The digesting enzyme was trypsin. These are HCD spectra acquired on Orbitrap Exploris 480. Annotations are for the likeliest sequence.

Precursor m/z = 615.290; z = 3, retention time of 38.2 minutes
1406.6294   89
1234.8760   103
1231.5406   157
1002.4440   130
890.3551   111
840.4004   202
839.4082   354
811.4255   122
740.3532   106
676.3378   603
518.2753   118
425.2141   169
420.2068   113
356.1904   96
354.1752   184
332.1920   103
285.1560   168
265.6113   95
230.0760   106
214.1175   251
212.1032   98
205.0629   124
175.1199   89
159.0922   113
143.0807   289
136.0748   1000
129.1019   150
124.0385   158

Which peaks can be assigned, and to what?
332.1920 y3+
518.2753 y4+
676.3378 y6+
839.4082 y7+
420.2068 y7++
1231.5406 y10+
143.0807 b2+
214.1175 b3+
285.1560 b4+
356.1904 b5+
129.1019 y1-H2O+
425.2141 b6-H2O+
230.0760 int ND
136.0748 immonium Y
159.0922 immonium W

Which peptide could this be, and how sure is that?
{"AAAAASAVNDYYGTWGQK": "firm"}

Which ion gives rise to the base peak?
The peak at m/z 136.0748 comes from immonium Y, that is, the immonium ion of tyrosine.

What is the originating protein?
C3H1-type domain-containing protein (CELE_Y53G8AR.9, Q9N3F7), residues 294 to 311.

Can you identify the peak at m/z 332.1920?
The peak at m/z 332.1920 is y3+: the last 3 residues (GQK), charge 1+.